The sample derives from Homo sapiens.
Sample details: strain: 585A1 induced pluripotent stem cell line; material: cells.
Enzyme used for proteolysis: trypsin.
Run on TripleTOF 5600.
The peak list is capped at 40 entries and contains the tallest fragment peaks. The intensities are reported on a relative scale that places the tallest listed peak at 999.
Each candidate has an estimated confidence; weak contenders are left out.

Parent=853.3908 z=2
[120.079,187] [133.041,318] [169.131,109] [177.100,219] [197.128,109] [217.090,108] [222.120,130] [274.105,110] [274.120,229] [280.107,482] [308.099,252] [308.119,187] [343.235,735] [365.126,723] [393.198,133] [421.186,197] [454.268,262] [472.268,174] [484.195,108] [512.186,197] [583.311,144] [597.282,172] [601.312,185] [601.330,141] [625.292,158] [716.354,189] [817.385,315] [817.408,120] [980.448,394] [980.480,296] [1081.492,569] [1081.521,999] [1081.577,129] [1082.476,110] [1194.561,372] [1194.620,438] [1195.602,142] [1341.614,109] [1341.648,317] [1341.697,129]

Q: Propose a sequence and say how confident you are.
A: GFC(+57.02)FITYTDEEPVK, 0.99

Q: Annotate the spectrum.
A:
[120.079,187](immonium F) [133.041,318](immonium C(cam)) [169.131,109](internal PV-CO) [177.100,219](a2) [197.128,109](internal PV) [217.090,108](unknown) [222.120,130](unknown) [274.105,110](unknown) [274.120,229](unknown) [280.107,482](unknown) [308.099,252](unknown) [308.119,187](unknown) [343.235,735](y3) [365.126,723](b3) [393.198,133](unknown) [421.186,197](internal C(+57.02)FI) [454.268,262](y4-H2O) [472.268,174](y4) [484.195,108](a4) [512.186,197](b4) [583.311,144](y5-H2O) [597.282,172](unknown) [601.312,185](y5) [601.330,141](unknown) [625.292,158](unknown) [716.354,189](y6) [817.385,315](y7) [817.408,120](unknown) [980.448,394](y8) [980.480,296](unknown) [1081.492,569](y9) [1081.521,999](unknown) [1081.577,129](unknown) [1082.476,110](unknown) [1194.561,372](y10) [1194.620,438](unknown) [1195.602,142](unknown) [1341.614,109](unknown) [1341.648,317](y11) [1341.697,129](unknown)

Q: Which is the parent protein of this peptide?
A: Heterogeneous nuclear ribonucleoprotein D-like (HNRNPDL, O14979), residues 275 to 288.